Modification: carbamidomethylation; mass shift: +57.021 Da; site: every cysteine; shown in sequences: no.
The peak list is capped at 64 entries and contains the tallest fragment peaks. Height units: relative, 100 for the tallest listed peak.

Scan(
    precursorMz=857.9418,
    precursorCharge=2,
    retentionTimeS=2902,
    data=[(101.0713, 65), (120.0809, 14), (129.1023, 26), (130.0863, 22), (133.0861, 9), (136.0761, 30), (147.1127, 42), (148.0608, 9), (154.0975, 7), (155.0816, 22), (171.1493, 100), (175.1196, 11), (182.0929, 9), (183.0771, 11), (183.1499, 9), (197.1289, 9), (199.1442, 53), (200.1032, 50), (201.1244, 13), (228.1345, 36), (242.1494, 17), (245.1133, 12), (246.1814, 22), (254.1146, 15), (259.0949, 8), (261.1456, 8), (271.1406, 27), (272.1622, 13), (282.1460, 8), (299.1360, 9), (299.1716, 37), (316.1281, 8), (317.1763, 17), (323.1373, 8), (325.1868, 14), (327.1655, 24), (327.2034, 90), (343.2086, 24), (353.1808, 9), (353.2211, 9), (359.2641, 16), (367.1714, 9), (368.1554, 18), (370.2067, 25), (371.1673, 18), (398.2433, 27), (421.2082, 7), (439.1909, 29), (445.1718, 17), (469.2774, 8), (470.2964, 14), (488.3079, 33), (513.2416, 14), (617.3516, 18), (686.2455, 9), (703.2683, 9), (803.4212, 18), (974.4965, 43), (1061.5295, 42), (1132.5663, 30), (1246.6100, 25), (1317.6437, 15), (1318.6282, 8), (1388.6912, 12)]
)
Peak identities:
147.11  y1 +K
246.18  y2 +V
359.26  y3 +L
488.31  y4 +E
617.35  y5 +E
974.50  y8 +GNW
1061.53  y9 +S
1132.57  y10 +A
1246.61  y11 +N
1317.64  y12 +A
1388.69  y13 +A
199.14  b2 +VV
327.20  b3 +Q
398.24  b4 +A
469.28  b5 +A
129.10  y1-18
130.09  y1-17
470.30  y4-18
171.15  a2
200.10  int QA
228.13  int VQ
259.09  int EE
271.14  int QAA
299.17  int VQA
316.13  int WE
370.21  int VQAA
445.17  int WEE
101.07  imm(Q)
Rank 1: VVQAANASGNWEELVK (99%)
Elemental formula: C75H119N21O25 | Calculated mass: 1713.8686 Da | Precursor mass error: +0.3 ppm | Share of listed intensity explained: 66% | Observed mass: 1713.869 Da | Peptide ends: one end was not made by the enzyme

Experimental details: The sample comes from Mus musculus. The sample was digested using trypsin. Instrument: Q Exactive HF.